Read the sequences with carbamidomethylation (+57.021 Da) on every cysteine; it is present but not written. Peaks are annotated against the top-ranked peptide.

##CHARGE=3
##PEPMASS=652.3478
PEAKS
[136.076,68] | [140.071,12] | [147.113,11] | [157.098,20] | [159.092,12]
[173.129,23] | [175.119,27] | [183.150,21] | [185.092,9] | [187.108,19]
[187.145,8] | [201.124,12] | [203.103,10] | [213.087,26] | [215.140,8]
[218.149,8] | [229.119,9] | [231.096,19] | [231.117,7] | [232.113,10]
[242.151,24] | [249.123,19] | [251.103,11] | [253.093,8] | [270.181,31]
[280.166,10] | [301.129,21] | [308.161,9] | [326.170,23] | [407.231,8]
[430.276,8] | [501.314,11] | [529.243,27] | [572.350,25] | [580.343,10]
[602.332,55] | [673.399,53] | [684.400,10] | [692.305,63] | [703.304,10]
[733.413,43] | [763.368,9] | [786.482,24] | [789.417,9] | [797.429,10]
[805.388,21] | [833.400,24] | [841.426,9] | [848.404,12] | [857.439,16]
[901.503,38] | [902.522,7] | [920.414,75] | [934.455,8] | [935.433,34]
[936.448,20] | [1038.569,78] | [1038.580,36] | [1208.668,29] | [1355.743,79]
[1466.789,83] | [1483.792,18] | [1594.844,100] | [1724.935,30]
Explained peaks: 175.119 y1 +R, 430.276 y4 +AIA, 501.314 y5 +A, 572.350 y6 +A, 673.399 y7 +T, 786.482 y8 +I, 901.503 y9 +D, 1038.569 y10 +H, 1208.668 y12 +GI, 1355.743 y13 +F, 1483.792 y14 +Q, 1724.935 y16 +LQ, 231.096 b2 +ET, 1466.789 y14-NH3, 1594.844 y15-NH3, 797.429 y15-H2O++, 213.087 b2-H2O, 326.170 b3-H2O, 203.103 a2, 187.145 internal-TL-CO, 201.124 internal-DI-CO, 215.140 internal-TL, 229.119 internal-DI, 242.151 internal-LQ, 253.093 internal-HD
Matches:
  ETLQQFGIHDITAAAIAR: very high, 99%
Mods: none
Monoisotopic mass: 1954.0272 Da
Cleavages seen: 12 of 17
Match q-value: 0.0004
Species: Nematostella vectensis
Measured neutral mass: 1954.022 Da
Residues whose order the peaks leave open: E1-T2, L3-Q4, G7-I8, A15-A17

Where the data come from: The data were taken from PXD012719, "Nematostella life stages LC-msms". The sample was prepared from Nematostella vectensis. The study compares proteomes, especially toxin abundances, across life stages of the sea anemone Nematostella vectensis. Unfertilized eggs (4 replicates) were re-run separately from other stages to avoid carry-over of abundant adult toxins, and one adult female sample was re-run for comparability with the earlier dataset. Peptides were generated by digestion with trypsin. Mass spectrometer used: Q Exactive. Charge deconvolution was applied to those fragments whose charge was readable.